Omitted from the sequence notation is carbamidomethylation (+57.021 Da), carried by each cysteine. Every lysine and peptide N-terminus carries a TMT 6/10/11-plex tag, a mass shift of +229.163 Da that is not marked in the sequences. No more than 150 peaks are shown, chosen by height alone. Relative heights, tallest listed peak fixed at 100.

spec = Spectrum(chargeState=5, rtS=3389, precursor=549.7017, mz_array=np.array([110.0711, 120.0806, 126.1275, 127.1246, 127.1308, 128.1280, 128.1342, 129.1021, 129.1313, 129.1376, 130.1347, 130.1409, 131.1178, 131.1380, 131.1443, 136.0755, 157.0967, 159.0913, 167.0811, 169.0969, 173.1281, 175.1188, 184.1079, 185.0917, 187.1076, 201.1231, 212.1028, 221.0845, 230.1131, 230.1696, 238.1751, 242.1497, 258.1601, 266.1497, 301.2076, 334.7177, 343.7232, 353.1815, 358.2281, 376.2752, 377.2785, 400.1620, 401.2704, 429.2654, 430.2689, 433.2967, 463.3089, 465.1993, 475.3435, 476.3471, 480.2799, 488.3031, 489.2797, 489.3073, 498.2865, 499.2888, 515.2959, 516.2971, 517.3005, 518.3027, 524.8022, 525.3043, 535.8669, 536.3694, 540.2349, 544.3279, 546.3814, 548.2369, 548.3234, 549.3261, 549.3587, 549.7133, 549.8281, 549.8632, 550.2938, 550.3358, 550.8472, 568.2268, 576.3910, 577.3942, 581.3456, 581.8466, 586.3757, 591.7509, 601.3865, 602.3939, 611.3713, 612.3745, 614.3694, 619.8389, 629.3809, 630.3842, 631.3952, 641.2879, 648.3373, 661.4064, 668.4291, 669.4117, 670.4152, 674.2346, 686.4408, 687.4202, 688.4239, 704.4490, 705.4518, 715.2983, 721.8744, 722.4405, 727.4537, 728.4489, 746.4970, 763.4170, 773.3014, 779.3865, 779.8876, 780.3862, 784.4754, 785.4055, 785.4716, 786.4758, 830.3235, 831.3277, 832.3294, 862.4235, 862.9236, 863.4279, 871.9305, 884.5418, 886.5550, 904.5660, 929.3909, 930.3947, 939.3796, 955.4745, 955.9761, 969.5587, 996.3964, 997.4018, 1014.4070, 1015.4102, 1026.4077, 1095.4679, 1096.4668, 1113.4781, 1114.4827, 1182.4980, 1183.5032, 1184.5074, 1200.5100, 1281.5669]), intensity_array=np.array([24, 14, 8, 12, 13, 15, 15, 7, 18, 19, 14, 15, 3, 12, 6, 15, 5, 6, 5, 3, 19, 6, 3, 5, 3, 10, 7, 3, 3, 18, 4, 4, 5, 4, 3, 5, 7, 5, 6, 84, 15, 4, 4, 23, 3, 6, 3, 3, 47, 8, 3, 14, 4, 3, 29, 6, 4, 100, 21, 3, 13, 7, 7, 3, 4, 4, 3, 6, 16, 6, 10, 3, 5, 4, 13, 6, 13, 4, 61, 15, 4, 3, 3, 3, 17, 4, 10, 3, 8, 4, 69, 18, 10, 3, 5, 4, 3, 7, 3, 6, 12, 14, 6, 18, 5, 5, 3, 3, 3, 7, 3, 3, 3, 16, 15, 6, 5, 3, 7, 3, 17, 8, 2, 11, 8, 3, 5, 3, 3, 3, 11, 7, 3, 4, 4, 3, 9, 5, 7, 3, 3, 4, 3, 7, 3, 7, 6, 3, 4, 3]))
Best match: AGASIVGVNCHFDPSVSLQTVK (almost certain, 99%)
Modifications: only the fixed ones
Error: -0.4 ppm
Bonds covered: 16 of 21
Source protein: Betaine--homocysteine S-methyltransferase 1 (Bhmt, O35490)
Residues: 208-229
Taxon: Mus musculus
Fragment ions: 516.2971: b(4), 376.2752: y(1), 629.3809: b(5), 576.3910: y(3), 475.3435: y(2), 498.2865: b(4)-18, 110.0711: imm(H), 429.2654: b(3), 517.3005: b(4) M+1, 173.1281: internal-SI-28, 129.1376: reporter, 230.1696: tag ion, 704.4490: y(4), 630.3842: b(5) M+1, 129.1313: reporter, 601.3865: a(5), 779.3865: b(13)(2+), 128.1342: reporter, 779.8876: b(13)(2+) M+1, 377.2785: y(1) M+1, 577.3942: y(3) M+1, 130.1409: reporter, 128.1280: reporter, 488.3031: a(4), 130.1347: reporter, 120.0806: imm(F), 687.4202: y(4)-17, 127.1308: reporter, 127.1246: reporter, 131.1380: reporter, 686.4408: y(4)-18, 862.4235: b(15)-18(2+), 611.3713: b(5)-18, 201.1231: internal-SI, 476.3471: y(2) M+1, 126.1275: reporter, 862.9236: b(15)-18(2+) M+1, 785.4716: b(7), 212.1028: internal-QT-18, 129.1021: internal-VG-28, 728.4489: b(6), 343.7232: y(4)-18(2+), 688.4239: y(4)-17 M+1, 780.3862: b(13)(2+) M+2, 131.1443: reporter, 499.2888: b(4)-18 M+1, 358.2281: b(2), 705.4518: y(4) M+1, 167.0811: internal-PS-18, 648.3373: b(11)(2+), 157.0967: internal-VG, 185.0917: internal-PS, 400.1620: internal-HFD, 401.2704: a(3), 955.9761: b(17)-18(2+) M+1, 242.1497: internal-LQ, 602.3939: a(5) M+1, 955.4745: b(17)-18(2+), 238.1751: y(2)(2+), 169.0969: internal-SV-18, 301.2076: b(1), 904.5660: y(6), 863.4279: b(15)-18(2+) M+2, 886.5550: y(6)-18, 884.5418: b(8), 786.4758: b(7) M+1, 489.3073: a(4) M+1, 518.3027: b(4) M+2, 187.1076: internal-SV, 612.3745: b(5)-18 M+1, 721.8744: b(12)(2+), 230.1131: internal-QT, 430.2689: b(3) M+1

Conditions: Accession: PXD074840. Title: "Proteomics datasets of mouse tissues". The sample was taken from Mus musculus. The sample: strain: C57BL/6N; sex: male and female mixed in TMT set. Proteolytic enzyme: trypsin. Note that the data were acquired on Orbitrap Exploris 240 with HCD fragmentation.